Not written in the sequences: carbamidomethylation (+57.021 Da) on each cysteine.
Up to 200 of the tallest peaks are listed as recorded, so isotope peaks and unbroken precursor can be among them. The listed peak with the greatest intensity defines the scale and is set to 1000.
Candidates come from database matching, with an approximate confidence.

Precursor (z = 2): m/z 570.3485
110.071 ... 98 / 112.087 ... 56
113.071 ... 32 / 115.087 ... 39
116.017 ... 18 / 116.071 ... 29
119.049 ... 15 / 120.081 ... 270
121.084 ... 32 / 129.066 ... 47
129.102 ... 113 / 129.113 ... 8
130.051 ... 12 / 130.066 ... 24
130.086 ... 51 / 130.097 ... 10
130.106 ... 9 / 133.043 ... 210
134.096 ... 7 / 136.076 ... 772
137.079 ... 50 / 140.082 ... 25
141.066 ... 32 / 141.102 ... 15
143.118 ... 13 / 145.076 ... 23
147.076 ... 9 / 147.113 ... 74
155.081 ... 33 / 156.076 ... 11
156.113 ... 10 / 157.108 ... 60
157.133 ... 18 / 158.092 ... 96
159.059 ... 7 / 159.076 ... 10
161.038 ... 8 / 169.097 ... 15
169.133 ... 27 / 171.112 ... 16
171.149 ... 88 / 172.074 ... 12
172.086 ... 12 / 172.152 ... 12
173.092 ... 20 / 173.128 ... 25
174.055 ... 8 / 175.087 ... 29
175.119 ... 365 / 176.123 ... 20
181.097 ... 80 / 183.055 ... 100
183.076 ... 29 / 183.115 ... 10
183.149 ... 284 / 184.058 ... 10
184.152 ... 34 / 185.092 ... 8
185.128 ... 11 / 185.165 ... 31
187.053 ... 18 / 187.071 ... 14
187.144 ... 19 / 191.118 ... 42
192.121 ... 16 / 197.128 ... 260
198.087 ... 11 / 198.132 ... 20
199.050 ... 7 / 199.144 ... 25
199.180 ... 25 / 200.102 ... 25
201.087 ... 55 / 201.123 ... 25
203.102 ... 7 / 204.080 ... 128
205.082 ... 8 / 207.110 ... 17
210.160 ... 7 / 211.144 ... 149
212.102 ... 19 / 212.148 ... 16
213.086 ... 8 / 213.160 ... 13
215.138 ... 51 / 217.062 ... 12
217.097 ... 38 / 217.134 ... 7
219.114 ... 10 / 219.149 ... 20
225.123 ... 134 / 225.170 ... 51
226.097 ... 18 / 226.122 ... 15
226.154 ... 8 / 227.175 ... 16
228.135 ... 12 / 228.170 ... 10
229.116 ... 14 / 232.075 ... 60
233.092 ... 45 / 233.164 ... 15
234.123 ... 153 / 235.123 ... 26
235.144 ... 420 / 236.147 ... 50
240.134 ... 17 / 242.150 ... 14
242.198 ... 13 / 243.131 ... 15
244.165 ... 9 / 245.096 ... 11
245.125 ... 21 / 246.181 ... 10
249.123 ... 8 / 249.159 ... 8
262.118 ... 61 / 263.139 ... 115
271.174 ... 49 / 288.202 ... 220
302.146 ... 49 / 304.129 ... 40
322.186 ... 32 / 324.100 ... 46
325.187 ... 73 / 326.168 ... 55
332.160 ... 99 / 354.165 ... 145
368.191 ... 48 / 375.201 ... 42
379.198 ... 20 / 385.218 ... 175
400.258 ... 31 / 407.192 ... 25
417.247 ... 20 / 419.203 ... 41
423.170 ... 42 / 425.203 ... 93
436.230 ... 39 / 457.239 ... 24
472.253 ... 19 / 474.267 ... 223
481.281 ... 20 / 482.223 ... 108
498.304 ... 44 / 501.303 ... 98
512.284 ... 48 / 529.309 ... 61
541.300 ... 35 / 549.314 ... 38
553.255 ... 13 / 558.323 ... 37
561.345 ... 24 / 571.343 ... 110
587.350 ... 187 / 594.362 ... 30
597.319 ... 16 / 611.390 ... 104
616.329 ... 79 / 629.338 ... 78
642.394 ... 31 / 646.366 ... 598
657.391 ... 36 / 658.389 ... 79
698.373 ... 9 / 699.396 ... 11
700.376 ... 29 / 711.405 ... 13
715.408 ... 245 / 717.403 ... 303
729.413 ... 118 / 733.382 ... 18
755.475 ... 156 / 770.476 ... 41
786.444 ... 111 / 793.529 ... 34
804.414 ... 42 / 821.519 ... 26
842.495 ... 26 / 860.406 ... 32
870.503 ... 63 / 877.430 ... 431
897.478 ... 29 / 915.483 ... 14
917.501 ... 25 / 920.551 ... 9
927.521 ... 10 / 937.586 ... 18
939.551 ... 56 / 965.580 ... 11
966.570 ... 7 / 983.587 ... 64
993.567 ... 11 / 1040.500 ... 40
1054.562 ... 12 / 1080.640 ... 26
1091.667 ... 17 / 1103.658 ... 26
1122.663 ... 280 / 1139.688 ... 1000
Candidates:
- RIDILPLGSR [very likely, 90%]
Mass error: +0.2 ppm
Share of listed intensity explained: 21%
Bonds covered: 7 of 9
Observed mass: 1138.682 Da
Ion assignments:
* 175.119 = y(1)
* 529.309 = y(5)
* 642.394 = y(6)
* 755.475 = y(7)
* 870.503 = y(8)
* 983.587 = y(9)
* 385.218 = b(3)
* 498.304 = b(4)
* 611.390 = b(5)
* 821.519 = b(7)
* 965.580 = b(9)
* 157.108 = y(1)-H2O
* 158.092 = y(1)-NH3
* 245.125 = y(2)-NH3
* 302.146 = y(3)-NH3
* 512.284 = y(5)-NH3
* 966.570 = y(9)-NH3
* 368.191 = b(3)-NH3
* 481.281 = b(4)-NH3
* 594.362 = b(5)-NH3
* 129.113 = a(1)
* 242.198 = a(2)
* 793.529 = a(7)
* 937.586 = a(9)
* 561.345 = parent-H2O++
* 1139.688 = parent
* 112.087 = imm(R-NH3)
* 176.123 = y(1) isotope

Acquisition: The study's record names Spodoptera frugiperda and Trichoplusia ni. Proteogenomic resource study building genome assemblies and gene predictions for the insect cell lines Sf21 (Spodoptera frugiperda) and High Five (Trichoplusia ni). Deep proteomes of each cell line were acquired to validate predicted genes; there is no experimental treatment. Sample details: strain: Sf21; material: cells; extract: tryptic peptides, high pH reversed-phase prefractionated; method: MaxQuant Andromeda peak list, HCD FTMS. The peptides result from digestion with trypsin. The peak lists were processed by MaxQuant, which moves fragments of known charge to their 1+ m/z.